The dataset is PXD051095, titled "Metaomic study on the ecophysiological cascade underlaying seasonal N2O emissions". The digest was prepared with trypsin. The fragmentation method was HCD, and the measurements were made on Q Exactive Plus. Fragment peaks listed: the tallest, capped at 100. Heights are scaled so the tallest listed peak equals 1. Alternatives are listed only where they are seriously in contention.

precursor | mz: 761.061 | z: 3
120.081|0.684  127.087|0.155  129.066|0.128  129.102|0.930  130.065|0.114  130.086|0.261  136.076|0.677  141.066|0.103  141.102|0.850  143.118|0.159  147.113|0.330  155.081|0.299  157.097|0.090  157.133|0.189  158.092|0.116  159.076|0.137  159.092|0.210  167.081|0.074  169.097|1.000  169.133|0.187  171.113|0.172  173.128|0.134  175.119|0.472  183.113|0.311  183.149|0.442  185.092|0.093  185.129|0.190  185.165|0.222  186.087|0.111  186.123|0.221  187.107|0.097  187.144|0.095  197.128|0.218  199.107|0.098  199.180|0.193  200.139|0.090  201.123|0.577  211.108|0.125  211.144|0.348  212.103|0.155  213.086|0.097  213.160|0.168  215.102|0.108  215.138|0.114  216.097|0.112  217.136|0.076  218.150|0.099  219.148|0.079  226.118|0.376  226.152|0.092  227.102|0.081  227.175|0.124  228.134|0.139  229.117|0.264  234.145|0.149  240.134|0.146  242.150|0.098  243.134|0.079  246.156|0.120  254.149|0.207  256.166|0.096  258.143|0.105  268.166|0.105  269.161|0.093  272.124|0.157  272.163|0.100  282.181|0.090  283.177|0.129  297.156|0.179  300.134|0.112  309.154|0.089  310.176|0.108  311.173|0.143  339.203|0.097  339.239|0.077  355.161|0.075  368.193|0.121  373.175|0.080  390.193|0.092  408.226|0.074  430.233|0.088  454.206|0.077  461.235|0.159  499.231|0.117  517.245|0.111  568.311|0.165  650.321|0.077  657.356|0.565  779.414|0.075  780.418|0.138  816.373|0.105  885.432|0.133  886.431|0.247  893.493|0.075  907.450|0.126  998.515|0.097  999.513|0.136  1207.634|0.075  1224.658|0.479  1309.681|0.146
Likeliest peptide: GAPAMGGMSALIPIKNDPVANEK
Confidence: 0.90
Molecular formula: C98H165N27O31S2
Cleavages seen: 8 of 22
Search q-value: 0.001
Protein: Malate synthase (ACCUM_0476, A0A5S4EKE7)
Neutral mass: 2280.161 Da
Fragment ions:
b2+	129.066
y1-H2O+	129.102
y1-NH3+	130.086
y1+	147.113
b3+	226.118
y2-H2O+	258.143
a4+	269.161
b4+	297.156
y3-NH3+	373.175
y4+	461.235
y6+	657.356
y8+	886.431
y11-NH3+	1207.634
y11+	1224.658